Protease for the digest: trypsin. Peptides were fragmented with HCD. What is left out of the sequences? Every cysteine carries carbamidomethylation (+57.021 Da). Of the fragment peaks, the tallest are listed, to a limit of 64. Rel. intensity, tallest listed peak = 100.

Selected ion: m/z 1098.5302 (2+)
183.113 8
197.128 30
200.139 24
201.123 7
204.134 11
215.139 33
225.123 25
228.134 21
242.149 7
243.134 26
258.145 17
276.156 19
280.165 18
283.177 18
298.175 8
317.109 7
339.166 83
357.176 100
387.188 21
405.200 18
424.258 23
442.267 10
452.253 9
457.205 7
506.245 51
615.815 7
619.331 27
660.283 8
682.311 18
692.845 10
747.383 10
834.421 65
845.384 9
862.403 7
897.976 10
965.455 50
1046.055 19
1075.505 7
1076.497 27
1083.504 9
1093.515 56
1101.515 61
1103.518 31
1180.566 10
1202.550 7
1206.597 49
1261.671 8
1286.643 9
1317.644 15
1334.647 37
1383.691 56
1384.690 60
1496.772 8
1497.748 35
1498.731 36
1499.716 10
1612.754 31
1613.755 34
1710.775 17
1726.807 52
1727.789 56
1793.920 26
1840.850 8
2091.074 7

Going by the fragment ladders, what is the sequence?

The precursor, m/z 1098.5302 with charge state 2+, has neutral mass 2195.046 Da.

y ions read from the C-terminal end; the starting point is water plus a proton (19.018):
y2 276.156: +257.138 = a gap that could be E + K, or R + T
y3 405.200: +129.044 = E
y4 506.245: +101.045 = T
y5 619.331: +113.086 = L/I
y6 747.383: +128.052 = Q
y7 834.421: +87.038 = S
y8 965.455: +131.034 = M
y9 1093.515: +128.060 = Q
y10 1206.597: +113.082 = L/I
y11 1334.647: +128.050 = Q
y13 1612.754: +278.107 = a gap that could be D + Y, or F + M
y14 1726.807: +114.053 = N
Last y -> MH+ (whole peptide): 469.25 = an unread stretch

b-ion ladder, read starting at the N-terminus, from a single proton (1.007):
b2 243.134: +242.127 = a gap that could be E + L/I, or K + N
b3 357.176: +114.042 = N
b? 862.403: +505.227 = an unread stretch

The complement of y 1726.807 lies 113.08 from b 357.176: L/I

Putting the steps together: (242.127 Da)NLN(278.107 Da)QLQMSQLTE(257.138 Da). This is not a full sequence. Each L may be isoleucine.

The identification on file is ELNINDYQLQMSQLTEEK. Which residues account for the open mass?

242.127 = EL (calculated 242.127)
278.107 = DY (calculated 278.090)
257.138 = EK (calculated 257.138)
Total: 2195.042 Da calculated, 2195.046 Da from the precursor.

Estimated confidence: firm
Fragment matches: 200.139 (LN-CO internal); 215.139 (a2); 225.123 (b2-H2O); 228.134 (LN internal); 242.149 (QL internal); 243.134 (b2); 258.145 (y2-H2O); 276.156 (y2); 339.166 (b3-H2O); 357.176 (b3); 387.188 (y3-H2O); 405.200 (y3); 452.253 (b4-H2O); 457.205 (NIND internal); 506.245 (y4); 619.331 (y5); 682.311 (b6-NH3); 747.383 (y6); 834.421 (y7); 845.384 (b7-NH3); 862.403 (b7); 965.455 (y8); 1075.505 (y9-H2O); 1076.497 (y9-NH3); 1093.515 (y9); 1103.518 (b9); 1206.597 (y10); 1317.644 (y11-NH3); 1334.647 (y11); 1497.748 (y12); 1612.754 (y13); 1613.755 (y13 iso1); 1726.807 (y14)